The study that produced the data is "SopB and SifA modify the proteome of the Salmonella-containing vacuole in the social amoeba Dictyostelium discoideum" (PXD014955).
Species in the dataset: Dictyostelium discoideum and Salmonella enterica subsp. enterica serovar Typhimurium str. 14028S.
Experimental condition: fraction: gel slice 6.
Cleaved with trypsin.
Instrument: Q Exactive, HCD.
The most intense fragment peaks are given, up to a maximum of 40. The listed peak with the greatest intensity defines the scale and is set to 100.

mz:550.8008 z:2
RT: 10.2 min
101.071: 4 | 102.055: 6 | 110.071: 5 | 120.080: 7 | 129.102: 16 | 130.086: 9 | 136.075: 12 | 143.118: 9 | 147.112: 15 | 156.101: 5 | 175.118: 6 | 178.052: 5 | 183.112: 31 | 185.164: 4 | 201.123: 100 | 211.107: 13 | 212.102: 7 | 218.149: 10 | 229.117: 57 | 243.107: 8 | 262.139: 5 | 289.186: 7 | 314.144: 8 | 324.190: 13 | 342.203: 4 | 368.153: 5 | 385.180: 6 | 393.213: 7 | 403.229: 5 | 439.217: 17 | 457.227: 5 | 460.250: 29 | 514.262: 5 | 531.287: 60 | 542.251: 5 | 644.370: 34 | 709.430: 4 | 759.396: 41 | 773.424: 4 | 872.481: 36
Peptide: EVLDIAGNAAK [secure, 99%]
PTMs: none
Theoretical neutral mass: 1099.5873 Da
Precursor error: -0.3 ppm
Share of listed intensity explained: 79%
Backbone bonds with an ion: 9 of 10
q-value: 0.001
From protein: Methionine aminopeptidase 1 (metap1, Q54WU3)
Protein positions: 130-140
Precursor neutral mass: 1099.587 Da
Order not fixed by the main ion series: E1-V2
Annotation:
ion	m/z
a1	102.06
y1-H2O	129.10
y1-NH3	130.09
y1	147.11
a2	201.12
b2-H2O	211.11
y2	218.15
b2	229.12
internal AGN	243.11
y3	289.19
internal AGNA	314.14
b3-H2O	324.19
b3	342.20
y4	403.23
b4-H2O	439.22
b4	457.23
y5	460.25
y6-NH3	514.26
y6	531.29
y7	644.37
y8	759.40
y9	872.48